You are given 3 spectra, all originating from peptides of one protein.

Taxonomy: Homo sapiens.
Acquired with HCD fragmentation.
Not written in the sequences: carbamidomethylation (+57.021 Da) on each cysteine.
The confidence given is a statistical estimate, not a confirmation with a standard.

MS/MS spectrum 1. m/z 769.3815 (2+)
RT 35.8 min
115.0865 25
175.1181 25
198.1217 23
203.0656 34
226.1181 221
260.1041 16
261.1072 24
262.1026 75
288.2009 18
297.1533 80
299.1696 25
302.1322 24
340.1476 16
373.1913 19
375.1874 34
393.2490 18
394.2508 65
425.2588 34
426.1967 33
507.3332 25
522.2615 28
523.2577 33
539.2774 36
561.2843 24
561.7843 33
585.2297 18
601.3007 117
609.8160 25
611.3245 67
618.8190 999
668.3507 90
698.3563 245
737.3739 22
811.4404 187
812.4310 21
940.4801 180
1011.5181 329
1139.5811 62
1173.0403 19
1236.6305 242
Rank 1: SDVPQAEISGEHLR, probability 0.99
Peak labels:
115.0865 25 [?]
175.1181 25 [y1]
198.1217 23 [int(PQ-CO)]
203.0656 34 [b2]
226.1181 221 [int(PQ)]
260.1041 16 [?]
261.1072 24 [?]
262.1026 75 [?]
288.2009 18 [y2]
297.1533 80 [int(PQA)]
299.1696 25 [?]
302.1322 24 [b3]
340.1476 16 [?]
373.1913 19 [?]
375.1874 34 [?]
393.2490 18 [?]
394.2508 65 [?]
425.2588 34 [y3]
426.1967 33 [int(PQAE)]
507.3332 25 [?]
522.2615 28 [?]
523.2577 33 [?]
539.2774 36 [int(PQAEI)]
561.2843 24 [y10-H2O^2+]
561.7843 33 [y10-NH3^2+]
585.2297 18 [?]
601.3007 117 [?]
609.8160 25 [y11-H2O^2+]
611.3245 67 [y5]
618.8190 999 [y11^2+]
668.3507 90 [y12^2+]
698.3563 245 [y6]
737.3739 22 [?]
811.4404 187 [y7]
812.4310 21 [?]
940.4801 180 [y8]
1011.5181 329 [y9]
1139.5811 62 [y10]
1173.0403 19 [?]
1236.6305 242 [y11]

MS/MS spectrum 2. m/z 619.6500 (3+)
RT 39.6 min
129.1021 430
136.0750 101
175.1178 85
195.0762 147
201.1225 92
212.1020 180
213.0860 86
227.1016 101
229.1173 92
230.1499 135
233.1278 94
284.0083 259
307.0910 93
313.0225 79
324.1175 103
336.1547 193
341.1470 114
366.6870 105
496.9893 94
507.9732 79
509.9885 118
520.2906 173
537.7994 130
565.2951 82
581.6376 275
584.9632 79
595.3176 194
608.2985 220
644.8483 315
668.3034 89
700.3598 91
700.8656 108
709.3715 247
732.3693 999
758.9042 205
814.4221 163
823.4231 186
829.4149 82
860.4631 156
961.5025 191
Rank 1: NPEVEVDITKPDMTIR, probability 0.99
Peak labels:
129.1021 430 [?]
136.0750 101 [?]
175.1178 85 [y1]
195.0762 147 [b2-NH3]
201.1225 92 [int(EV-CO)]
212.1020 180 [b2]
213.0860 86 [int(PD)]
227.1016 101 [int(PE)]
229.1173 92 [int(EV)]
230.1499 135 [int(TK)]
233.1278 94 [?]
284.0083 259 [?]
307.0910 93 [?]
313.0225 79 [?]
324.1175 103 [b3-NH3]
336.1547 193 [?]
341.1470 114 [b3]
366.6870 105 [y6^2+]
496.9893 94 [?]
507.9732 79 [?]
509.9885 118 [?]
520.2906 173 [y4]
537.7994 130 [y9^2+]
565.2951 82 [?]
581.6376 275 [y15^3+]
584.9632 79 [?]
595.3176 194 [y10^2+]
608.2985 220 [?]
644.8483 315 [y11^2+]
668.3034 89 [?]
700.3598 91 [y12-H2O^2+]
700.8656 108 [y12-NH3^2+]
709.3715 247 [y12^2+]
732.3693 999 [y6]
758.9042 205 [y13^2+]
814.4221 163 [y14-H2O^2+]
823.4231 186 [y14^2+]
829.4149 82 [?]
860.4631 156 [y7]
961.5025 191 [y8]

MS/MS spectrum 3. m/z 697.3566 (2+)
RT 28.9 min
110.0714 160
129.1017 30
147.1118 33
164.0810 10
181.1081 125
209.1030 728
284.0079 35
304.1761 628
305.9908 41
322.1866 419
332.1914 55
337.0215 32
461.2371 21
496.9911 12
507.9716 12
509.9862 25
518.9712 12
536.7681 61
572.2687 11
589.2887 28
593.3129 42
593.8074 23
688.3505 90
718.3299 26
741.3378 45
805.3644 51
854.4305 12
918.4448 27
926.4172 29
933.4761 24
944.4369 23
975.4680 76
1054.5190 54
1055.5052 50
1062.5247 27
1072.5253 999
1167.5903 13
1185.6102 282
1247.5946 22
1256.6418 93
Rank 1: HALPGLSEQEGQK, probability 0.99
Peak labels:
110.0714 160 [immonium H]
129.1017 30 [y1-H2O]
147.1118 33 [y1]
164.0810 10 [?]
181.1081 125 [a2]
209.1030 728 [b2]
284.0079 35 [?]
304.1761 628 [b3-H2O]
305.9908 41 [?]
322.1866 419 [b3]
332.1914 55 [y3]
337.0215 32 [?]
461.2371 21 [y4]
496.9911 12 [?]
507.9716 12 [?]
509.9862 25 [?]
518.9712 12 [?]
536.7681 61 [y10^2+]
572.2687 11 [y5-NH3]
589.2887 28 [y5]
593.3129 42 [y11^2+]
593.8074 23 [?]
688.3505 90 [precursor-H2O^2+]
718.3299 26 [y6]
741.3378 45 [?]
805.3644 51 [y7]
854.4305 12 [?]
918.4448 27 [y8]
926.4172 29 [?]
933.4761 24 [b9]
944.4369 23 [?]
975.4680 76 [y9]
1054.5190 54 [y10-H2O]
1055.5052 50 [y10-NH3]
1062.5247 27 [b10]
1072.5253 999 [y10]
1167.5903 13 [y11-H2O]
1185.6102 282 [y11]
1247.5946 22 [b12]
1256.6418 93 [y12]

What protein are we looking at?
Glypican-1 (GPC1, P35052).

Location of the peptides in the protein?
SDVPQAEISGEHLR (47-60), NPEVEVDITKPDMTIR (439-454), HALPGLSEQEGQK (516-528).

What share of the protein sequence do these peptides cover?
Coverage: 43 of 558 residues, 8%.